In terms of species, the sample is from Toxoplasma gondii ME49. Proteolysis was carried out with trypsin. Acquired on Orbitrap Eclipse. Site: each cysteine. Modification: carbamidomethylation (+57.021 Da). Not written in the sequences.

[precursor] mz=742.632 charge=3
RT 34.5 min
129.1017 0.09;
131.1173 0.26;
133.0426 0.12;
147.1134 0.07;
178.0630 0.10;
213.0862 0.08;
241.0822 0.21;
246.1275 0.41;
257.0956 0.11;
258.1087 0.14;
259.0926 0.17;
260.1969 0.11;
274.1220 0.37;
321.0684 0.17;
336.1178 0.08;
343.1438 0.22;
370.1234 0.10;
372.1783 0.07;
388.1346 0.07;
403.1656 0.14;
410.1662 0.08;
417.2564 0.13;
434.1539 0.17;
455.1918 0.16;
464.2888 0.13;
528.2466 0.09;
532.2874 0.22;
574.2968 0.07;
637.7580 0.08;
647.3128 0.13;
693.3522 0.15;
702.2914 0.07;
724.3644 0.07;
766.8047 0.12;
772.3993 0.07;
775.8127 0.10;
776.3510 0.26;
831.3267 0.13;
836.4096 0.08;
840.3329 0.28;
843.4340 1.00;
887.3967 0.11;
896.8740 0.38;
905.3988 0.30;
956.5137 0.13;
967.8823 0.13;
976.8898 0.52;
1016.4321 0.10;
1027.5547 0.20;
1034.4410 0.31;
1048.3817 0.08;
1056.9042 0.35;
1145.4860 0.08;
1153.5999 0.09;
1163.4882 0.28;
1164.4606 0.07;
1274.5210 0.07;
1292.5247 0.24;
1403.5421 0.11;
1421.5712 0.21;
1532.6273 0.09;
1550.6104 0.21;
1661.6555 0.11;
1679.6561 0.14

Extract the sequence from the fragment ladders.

The uncharged mass of the precursor at m/z 742.632 (3+) is 2224.874 Da.

The y series is read from the C-terminus and starts from water plus a proton (19.018):
y1 147.1134: +128.0956 = K
y 417.2564: +270.1430 = a gap (could be N + R, in either order)
y 532.2874: +115.0310 = D
y 647.3128: +115.0254 = D
y 776.3510: +129.0382 = E
y 905.3988: +129.0478 = E
y 1034.4410: +129.0422 = E
y 1163.4882: +129.0472 = E
y 1292.5247: +129.0365 = E
y 1421.5712: +129.0465 = E
y 1550.6104: +129.0392 = E
y 1679.6561: +129.0457 = E
From the final y ion to the full peptide (MH+): 546.23 = a stretch of undetermined residues

b ladder as read from the N-terminus, with a proton (1.007) as the base:
b2 274.1220: +273.1147 = a gap (could be C(+57.02) + L/I, or S + W, in either order)
b3 434.1539: +160.0319 = C(+57.02)

Between the cleavages of b 434.1539 and y 1679.6561, by the precursor mass: 113.08 = L/I

What the steps support is {273.1147}CLEEEEEEEEDD{270.1430}K; they leave the rest open. L = Leu or Ile.

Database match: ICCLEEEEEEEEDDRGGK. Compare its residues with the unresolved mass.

273.1147 Da is IC(cam), whose residues add up to 273.115.
270.1430 Da is RGG, whose residues add up to 270.144.
Total: 2224.874 Da calculated, 2224.874 Da from the precursor.

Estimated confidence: very high
Fragment annotation:
ion	m/z
y1-H2O	129.1017
Imm-C(cam)	133.0426
y1	147.1134
int EE-H2O	241.0822
a2	246.1275
int EE	259.0926
b2	274.1220
int CC	321.0684
int EEE-H2O	370.1234
int LEE	372.1783
int EEE	388.1346
int CLE	403.1656
y4	417.2564
b3	434.1539
y5	532.2874
y11-H2O^2	637.7580
y6	647.3128
y13-H2O^2	766.8047
y13^2	775.8127
y7	776.3510
y14-H2O^2	831.3267
y14^2	840.3329
y15^2	896.8740
y8	905.3988
y16-H2O^2	967.8823
y16^2	976.8898
y9-H2O	1016.4321
y9	1034.4410
y17^2	1056.9042
y10	1163.4882
y11-H2O	1274.5210
y11	1292.5247
y12	1421.5712
y13	1550.6104
y14-H2O	1661.6555
y14	1679.6561